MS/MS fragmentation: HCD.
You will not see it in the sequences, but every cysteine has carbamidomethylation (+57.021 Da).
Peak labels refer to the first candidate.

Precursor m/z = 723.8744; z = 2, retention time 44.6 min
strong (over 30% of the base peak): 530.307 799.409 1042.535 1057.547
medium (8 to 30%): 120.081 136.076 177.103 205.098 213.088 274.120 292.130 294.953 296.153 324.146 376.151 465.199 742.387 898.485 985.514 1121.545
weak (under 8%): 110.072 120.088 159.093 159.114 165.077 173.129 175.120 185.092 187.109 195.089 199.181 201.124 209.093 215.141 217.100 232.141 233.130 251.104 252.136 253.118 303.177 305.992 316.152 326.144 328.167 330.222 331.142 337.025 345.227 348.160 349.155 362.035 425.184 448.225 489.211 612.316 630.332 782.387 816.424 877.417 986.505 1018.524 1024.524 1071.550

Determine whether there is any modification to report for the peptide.
Negative.

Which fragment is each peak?
imm(F) 120.081, SV-CO internal 159.114, SI-CO internal 173.129, y1 175.120, a2 177.103, PD-CO internal 185.092, SV internal 187.109, SI internal 201.124, b2 205.098, PD internal 213.088, y2 232.141, b3-H2O 274.120, b3 292.130, y3 345.227, y5 530.307, b7-H2O 630.332, y7 742.387, y8-NH3 782.387, y8 799.409, y9 898.485, y10 985.514, y11-H2O 1024.524, y11 1042.535

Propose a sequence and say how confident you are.
GFSIGSVGPDGQLGR
Probability: 0.99
Close rivals: none close

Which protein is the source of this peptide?
E3 ubiquitin-protein ligase TRIM32 (TRIM32, Q13049), residues 549 to 563.

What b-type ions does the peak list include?
b2 and b3.

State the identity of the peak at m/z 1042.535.
Peak m/z 1042.535 -> y11: the last 11 residues (GSVGPDGQLGR), charge 1+.

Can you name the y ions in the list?
y1, y2, y3, y5, y7, y8, y9, y10 and y11.